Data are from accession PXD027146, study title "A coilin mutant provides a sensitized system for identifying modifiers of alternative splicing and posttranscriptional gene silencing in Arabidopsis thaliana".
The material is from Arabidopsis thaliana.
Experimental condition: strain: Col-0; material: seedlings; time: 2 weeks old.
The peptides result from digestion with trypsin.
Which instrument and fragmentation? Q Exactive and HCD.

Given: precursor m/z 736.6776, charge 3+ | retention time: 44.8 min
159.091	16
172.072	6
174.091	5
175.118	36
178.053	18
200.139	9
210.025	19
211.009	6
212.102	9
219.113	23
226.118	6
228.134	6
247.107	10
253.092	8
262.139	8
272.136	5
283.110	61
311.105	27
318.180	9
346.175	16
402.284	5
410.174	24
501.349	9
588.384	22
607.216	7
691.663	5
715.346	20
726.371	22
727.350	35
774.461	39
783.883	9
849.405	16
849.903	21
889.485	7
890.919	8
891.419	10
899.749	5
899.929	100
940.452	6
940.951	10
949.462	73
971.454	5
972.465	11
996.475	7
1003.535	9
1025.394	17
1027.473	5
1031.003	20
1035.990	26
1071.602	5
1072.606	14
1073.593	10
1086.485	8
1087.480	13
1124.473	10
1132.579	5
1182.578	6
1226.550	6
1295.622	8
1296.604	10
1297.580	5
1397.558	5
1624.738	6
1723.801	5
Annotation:
175.118  y1
402.284  y3
501.349  y4
588.384  y5
774.461  y6
889.485  y7
1003.535  y8
1132.579  y9
726.371  y11²⁺
783.883  y12²⁺
849.405  y13²⁺
899.929  y14²⁺
949.462  y15²⁺
1031.003  y16²⁺
311.105  b2
410.174  b3
890.919  y14-H2O²⁺
891.419  y14-NH3²⁺
940.452  y15-H2O²⁺
940.951  y15-NH3²⁺
247.107  b2-CH4SO
346.175  b3-CH4SO
283.110  a2
715.346  parent-CH4SO³⁺
272.136  DR internal
159.091  Imm-W
849.903  y13²⁺ 13C
Top hit: M[Oxidation]YVTMDRYENDWSVVKR
P(correct): 99%
Also possible: none close
Error: -1.4 ppm
Intensity explained: 63%
Backbone bonds with an ion: 14 of 16
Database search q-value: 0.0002
Precursor neutral mass: 2207.011 Da